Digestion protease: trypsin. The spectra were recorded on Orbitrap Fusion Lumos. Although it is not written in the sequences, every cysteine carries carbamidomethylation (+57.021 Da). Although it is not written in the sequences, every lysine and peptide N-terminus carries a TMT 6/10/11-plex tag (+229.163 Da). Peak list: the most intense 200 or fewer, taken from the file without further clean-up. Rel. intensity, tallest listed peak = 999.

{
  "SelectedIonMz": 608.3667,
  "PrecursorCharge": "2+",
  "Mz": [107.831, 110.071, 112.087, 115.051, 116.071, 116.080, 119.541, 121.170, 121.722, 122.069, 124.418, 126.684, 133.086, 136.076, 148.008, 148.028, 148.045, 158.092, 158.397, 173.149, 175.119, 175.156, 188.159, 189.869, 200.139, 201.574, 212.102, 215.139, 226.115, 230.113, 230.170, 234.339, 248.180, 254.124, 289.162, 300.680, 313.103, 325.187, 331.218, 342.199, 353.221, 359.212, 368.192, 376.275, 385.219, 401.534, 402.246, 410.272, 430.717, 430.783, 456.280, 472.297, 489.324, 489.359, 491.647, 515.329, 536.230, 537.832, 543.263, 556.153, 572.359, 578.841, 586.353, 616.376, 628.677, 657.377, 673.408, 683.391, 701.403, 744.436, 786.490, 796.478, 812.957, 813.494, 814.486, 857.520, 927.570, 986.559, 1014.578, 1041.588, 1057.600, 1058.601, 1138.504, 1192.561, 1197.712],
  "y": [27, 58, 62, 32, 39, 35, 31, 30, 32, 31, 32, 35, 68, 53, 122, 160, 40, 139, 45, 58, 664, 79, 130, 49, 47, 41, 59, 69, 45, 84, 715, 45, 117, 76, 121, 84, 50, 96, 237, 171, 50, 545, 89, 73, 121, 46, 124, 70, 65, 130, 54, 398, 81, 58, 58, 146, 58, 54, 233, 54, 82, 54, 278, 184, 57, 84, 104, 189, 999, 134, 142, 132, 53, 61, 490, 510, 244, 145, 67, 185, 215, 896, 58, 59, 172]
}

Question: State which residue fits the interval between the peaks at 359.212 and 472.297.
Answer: For a gap of 113.085, the match is leucine or isoleucine (L/I), with residue mass 113.084.

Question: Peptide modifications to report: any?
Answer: No reportable modification.

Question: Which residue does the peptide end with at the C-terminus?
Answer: Residue: arginine (R).

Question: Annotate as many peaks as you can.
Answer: 701.403 -> b4 | 230.170 -> tag ion | 175.119 -> y1 | 359.212 -> b1 | 857.520 -> y7 | 814.486 -> b5 | 472.297 -> b2 | 927.570 -> b6 | 331.218 -> a1 | 683.391 -> b4-H2O | 616.376 -> y5 | 515.329 -> y4 | 786.490 -> a5 | 158.092 -> y1-NH3 | 744.436 -> y6 | 796.478 -> b5-H2O | 402.246 -> y3 | 385.219 -> y3-NH3 | 289.162 -> y2 | 673.408 -> a4 | 230.113 -> internal QT | 572.359 -> a3 | 215.139 -> internal TI | 112.087 -> Imm-R-NH3 | 212.102 -> internal QT-H2O | 456.280 -> internal LQTI

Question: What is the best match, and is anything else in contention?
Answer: ELQTILNR
Match probability: 0.99
Alternatives: none

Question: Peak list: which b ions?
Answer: b1, b2, b4, b5 and b6.

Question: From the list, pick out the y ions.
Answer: y1, y2, y3, y4, y5, y6 and y7.